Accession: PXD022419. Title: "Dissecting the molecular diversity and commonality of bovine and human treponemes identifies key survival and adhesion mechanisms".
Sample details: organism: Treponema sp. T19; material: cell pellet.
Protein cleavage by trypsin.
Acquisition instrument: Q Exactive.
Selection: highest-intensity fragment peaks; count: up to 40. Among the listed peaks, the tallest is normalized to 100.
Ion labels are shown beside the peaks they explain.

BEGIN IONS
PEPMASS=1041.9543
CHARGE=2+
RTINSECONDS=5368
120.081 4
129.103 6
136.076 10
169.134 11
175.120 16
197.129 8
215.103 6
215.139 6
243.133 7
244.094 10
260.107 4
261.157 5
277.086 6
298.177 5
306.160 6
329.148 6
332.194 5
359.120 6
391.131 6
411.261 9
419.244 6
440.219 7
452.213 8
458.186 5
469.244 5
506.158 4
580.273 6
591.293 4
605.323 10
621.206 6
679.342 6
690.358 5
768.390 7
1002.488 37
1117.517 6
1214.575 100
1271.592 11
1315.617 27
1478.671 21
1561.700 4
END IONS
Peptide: no confident match
Observed mass: 2081.894 Da